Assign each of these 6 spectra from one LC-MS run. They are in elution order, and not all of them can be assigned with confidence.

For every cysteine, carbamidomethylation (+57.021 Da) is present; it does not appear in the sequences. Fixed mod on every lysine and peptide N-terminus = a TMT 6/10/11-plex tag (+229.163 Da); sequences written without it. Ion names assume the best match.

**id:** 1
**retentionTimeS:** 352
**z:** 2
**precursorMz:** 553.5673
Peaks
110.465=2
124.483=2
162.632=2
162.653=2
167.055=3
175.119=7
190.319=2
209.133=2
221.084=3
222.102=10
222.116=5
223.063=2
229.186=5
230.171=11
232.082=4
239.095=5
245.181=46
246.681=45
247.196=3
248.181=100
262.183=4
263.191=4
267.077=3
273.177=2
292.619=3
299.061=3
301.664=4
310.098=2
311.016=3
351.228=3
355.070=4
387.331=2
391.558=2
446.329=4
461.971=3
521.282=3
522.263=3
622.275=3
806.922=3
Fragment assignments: no ion series assigned
Candidate sequences: unidentified
Observed mass: 1105.120 Da

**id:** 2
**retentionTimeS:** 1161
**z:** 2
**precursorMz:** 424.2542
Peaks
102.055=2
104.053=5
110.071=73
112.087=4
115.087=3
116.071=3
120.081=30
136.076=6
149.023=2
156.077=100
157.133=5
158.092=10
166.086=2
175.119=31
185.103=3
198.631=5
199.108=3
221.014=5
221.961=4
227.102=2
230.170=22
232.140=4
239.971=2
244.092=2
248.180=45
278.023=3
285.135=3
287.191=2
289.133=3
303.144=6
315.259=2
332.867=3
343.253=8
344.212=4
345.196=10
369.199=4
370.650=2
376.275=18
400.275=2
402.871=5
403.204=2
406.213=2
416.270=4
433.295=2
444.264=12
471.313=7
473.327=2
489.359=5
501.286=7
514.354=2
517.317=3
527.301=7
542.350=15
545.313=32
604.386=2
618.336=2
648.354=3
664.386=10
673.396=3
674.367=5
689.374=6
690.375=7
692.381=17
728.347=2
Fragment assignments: no ion series assigned
Candidate sequences: no confident match
Observed mass: 846.494 Da

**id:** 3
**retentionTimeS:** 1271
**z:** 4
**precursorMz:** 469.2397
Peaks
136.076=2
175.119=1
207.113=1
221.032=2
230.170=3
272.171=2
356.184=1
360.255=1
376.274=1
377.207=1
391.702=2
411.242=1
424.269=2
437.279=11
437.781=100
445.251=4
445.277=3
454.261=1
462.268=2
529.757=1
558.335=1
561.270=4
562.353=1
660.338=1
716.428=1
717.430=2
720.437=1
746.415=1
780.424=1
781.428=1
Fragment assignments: no ion series assigned
Candidate sequences: unidentified
Observed mass: 1872.930 Da

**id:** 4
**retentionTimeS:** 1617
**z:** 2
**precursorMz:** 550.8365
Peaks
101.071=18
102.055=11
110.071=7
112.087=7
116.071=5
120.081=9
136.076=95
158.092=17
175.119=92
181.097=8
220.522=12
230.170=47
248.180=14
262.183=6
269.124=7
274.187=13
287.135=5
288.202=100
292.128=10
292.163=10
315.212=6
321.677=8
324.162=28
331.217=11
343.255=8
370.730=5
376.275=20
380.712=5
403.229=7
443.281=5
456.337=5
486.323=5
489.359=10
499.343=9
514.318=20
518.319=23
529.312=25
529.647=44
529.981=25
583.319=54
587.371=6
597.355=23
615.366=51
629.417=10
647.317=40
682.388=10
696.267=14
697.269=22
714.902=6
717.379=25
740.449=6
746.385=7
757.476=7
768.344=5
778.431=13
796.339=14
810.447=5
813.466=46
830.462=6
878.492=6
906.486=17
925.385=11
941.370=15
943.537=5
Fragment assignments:
y1 175.119
y2 288.202
y3 403.229
b1 343.255
b2 456.337
b5 813.466
y1-17 158.092
imm Q 101.071
imm R-17 112.087
tag ion 230.170
Candidate sequences:
- ILNQDIR	60%
- none of these	40%
Observed mass: 1099.658 Da
Likely interfering peptide: VGGATYQVPM[+15.9949]EVR/3 at m/z 551.29, with y2 274.187, b3 443.281, b4 514.318, b5 615.366, y5 647.317, y6 746.385, b6 778.431, b7 906.486

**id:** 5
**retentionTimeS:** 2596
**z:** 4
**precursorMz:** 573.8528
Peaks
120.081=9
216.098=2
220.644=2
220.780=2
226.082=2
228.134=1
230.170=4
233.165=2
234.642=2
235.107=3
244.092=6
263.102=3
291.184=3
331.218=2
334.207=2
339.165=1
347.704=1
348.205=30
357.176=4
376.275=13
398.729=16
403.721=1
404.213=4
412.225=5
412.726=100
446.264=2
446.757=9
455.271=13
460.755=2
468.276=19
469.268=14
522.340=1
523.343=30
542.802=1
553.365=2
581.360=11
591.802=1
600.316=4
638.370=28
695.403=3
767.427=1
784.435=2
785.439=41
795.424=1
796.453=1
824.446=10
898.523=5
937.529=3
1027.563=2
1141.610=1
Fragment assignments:
y1 376.275
a1 331.218
tag ion 230.170
Candidate sequences:
- EVSGQAVLVAAGAIRPPAK	50%
- none of these	50%
Observed mass: 2291.382 Da
Likely interfering peptide: THINEIFDFK/3 at m/z 574.66, with b2 468.276, y2 523.343, b3 581.360, y3 638.370, b4 695.403, y4 785.439, b5 824.446, y5 898.523, b6 937.529, y6 1027.563, y7 1141.610

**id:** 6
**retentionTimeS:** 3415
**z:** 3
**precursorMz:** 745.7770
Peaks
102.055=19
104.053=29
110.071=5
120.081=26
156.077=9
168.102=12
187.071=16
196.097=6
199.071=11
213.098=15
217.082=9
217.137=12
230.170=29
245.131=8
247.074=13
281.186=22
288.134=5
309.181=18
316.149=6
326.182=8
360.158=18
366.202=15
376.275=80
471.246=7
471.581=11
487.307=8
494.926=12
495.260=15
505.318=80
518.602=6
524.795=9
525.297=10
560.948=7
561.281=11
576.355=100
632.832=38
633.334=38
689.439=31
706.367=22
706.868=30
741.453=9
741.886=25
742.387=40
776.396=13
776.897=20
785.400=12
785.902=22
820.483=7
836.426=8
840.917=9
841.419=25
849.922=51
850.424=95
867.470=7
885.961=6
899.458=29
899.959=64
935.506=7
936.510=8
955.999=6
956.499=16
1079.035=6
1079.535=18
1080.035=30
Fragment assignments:
y1 376.275
imm E 102.055
imm H 110.071
tag ion 230.170
Candidate sequences:
- EELVQVGLGAVLHDIGK	50%
- none of these	50%
Observed mass: 2234.309 Da

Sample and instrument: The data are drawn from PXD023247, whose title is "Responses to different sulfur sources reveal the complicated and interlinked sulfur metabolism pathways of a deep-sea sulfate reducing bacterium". This sample is of Oceanidesulfovibrio marinus origin. The sample: run type: fraction series; strain: CS1; material: cells. The protein sample was treated with trypsin for digestion. Instrument = Q Exactive Plus; fragmentation = HCD.